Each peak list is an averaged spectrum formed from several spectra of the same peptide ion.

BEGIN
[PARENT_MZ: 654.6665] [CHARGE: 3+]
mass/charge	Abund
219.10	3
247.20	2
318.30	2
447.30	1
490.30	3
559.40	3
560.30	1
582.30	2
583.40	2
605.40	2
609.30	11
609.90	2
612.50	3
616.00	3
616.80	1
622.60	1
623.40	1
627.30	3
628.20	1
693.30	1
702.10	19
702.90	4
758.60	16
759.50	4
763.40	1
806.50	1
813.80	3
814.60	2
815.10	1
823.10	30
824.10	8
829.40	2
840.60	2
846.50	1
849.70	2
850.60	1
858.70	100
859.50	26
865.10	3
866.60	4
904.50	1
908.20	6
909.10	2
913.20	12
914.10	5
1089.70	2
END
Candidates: {"M[Oxidation]VAELTALRDQIDEVDK": "almost certain, 99%"}
Mods: oxidation on M1
Matched intensity: 59%
Cleavages seen: 7 of 16
From protein: T-protein (tyrA, P07023)
Position in protein: 1-17
Assigned peaks: 490.30: y4 | 616.00: y10^2 | 702.10: y12^2 | 758.60: y13^2 | 823.10: y14^2 | 858.70: y15^2 | 908.20: y16^2 | 247.20: b2 | 219.10: a2

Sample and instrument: The sample was taken from Escherichia coli. Fragmentation technique: CID. Fragment m/z values are accurate only to about 0.5.